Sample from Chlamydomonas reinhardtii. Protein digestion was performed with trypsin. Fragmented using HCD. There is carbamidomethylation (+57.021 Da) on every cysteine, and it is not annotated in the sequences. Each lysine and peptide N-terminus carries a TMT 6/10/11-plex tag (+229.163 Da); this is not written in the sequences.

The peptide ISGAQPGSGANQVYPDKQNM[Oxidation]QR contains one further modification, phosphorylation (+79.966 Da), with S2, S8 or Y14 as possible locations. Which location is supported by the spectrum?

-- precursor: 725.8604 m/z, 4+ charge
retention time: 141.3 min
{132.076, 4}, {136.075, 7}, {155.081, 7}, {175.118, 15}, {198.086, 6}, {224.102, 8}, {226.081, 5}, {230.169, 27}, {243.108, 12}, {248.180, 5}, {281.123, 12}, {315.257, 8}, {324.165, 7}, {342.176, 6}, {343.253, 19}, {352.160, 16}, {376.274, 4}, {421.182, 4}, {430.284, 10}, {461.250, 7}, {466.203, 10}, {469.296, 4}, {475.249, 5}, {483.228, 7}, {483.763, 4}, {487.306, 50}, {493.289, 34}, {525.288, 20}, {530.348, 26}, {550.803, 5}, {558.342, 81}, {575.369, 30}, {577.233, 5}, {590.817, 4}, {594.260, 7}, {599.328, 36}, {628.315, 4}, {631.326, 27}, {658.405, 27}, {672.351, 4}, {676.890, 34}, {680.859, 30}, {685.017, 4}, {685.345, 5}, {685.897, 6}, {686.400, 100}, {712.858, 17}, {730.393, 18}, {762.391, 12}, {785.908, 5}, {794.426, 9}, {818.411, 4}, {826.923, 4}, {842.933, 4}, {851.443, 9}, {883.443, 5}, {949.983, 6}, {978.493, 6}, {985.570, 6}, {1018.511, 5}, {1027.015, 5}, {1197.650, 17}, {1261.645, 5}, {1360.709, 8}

S8 bears the modification, and the peptide is ISGAQPGS[Phospho]GANQVYPDKQNM[Oxidation]QR. b3+ at 487.306, b4+ at 558.342 and b5+ at 686.400 will fit S8 but will not fit S2. The observation of y9++ at 712.858, y10++ at 762.391 and y12++ at 883.443 is consistent with S8 and inconsistent with Y14.

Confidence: 99%
Peak annotations: immonium Y (136.075); int(PG) (155.081); y1+ (175.118); cleaved tag (230.169); int(NQ) (243.108); a1+ (315.257); int(NQV) (342.176); b1+ (343.253); b2+ (430.284); b3-H2O+ (469.296); b3+ (487.306); y6-CH4SO++ (493.289); y6++ (525.288); a4+ (530.348); b4+ (558.342); y8-CH4SO++ (599.328); y5-CH4SO+ (628.315); y8++ (631.326); a5+ (658.405); y9-CH4SO++ (680.859); b5+ (686.400); y9++ (712.858); y10-CH4SO++ (730.393); y10++ (762.391); y12-CH4SO++ (851.443); y12++ (883.443); y6-CH4SO+ (985.570); y8-CH4SO+ (1197.650); y8+ (1261.645); y9-CH4SO+ (1360.709)